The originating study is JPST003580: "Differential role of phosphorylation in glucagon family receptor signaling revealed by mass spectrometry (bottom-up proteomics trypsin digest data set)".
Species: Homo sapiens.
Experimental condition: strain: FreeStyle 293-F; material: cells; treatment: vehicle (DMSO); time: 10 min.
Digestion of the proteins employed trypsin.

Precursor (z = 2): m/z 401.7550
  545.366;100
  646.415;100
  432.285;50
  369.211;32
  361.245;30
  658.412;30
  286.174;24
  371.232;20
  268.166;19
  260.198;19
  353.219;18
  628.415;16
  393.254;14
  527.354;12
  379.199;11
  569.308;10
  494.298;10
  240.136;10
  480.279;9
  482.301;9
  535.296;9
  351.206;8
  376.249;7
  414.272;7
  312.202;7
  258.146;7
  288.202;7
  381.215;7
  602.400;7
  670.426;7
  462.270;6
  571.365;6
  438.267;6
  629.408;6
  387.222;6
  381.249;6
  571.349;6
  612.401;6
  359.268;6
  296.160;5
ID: [+57.0215]-VTLATLK, probability 85%; alternatively other, probability 15%
Molecular formula: C36H67N9O11
Theoretical neutral mass: 801.4960 Da
Precursor mass error: -0.7 ppm
Share of listed intensity explained: 58%
Backbone bonds with an ion: 5 of 6
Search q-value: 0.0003
Protein: Nucleophosmin (NPM1, P06748)
Residues the ladder does not order: L6-K7
Annotated peaks:
240.136	b2-H2O
258.146	b2
260.198	y2
353.219	b3-H2O
361.245	y3
371.232	b3
414.272	y4-H2O
432.285	y4
527.354	y5-H2O
545.366	y5
628.415	y6-H2O
646.415	y6